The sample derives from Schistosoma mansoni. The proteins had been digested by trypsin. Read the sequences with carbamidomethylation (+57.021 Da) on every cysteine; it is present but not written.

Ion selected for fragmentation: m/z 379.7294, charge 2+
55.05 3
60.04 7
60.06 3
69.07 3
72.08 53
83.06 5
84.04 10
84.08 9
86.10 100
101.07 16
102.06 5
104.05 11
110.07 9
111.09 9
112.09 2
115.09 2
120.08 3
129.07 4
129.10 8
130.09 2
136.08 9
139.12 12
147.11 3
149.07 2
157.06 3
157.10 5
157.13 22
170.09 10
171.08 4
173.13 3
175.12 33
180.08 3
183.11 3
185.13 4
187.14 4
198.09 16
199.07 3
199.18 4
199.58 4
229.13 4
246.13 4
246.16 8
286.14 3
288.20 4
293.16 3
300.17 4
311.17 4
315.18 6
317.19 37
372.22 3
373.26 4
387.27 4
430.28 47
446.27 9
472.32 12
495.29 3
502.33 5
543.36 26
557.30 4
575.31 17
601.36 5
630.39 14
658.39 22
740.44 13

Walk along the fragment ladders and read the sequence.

In neutral form, the 2+ precursor at m/z 379.7294 has a mass of 757.444 Da.

y ions: C-terminus first, starting mass water plus a proton (19.018):
y1 175.12: +156.10 = R
y2 246.16: +71.04 = A
y3 317.19: +71.03 = A
y4 430.28: +113.09 = L/I
y5 543.36: +113.08 = L/I
y6 630.39: +87.03 = S
Last y -> MH+ (whole peptide): 128.06 = Q

This spectrum was matched to QSIIAAR, which has a computed mass of 757.445 Da. These steps cannot tell L from I.

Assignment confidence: 98%
Fragment ions: y1 = 175.12; y2 = 246.16; y3 = 317.19; y4 = 430.28; y5 = 543.36; y6 = 630.39; y2-NH3 = 229.13; y3-NH3 = 300.17; b2-H2O = 198.09; b2-NH3 = 199.07; b3-H2O = 311.17; b5-H2O = 495.29; a1 = 101.07; internal-IA-CO = 157.13; internal-IA = 185.13; Imm-S = 60.04; Imm-Q-NH3 = 84.04; Imm-L/I = 86.10; Imm-R-NH3 = 112.09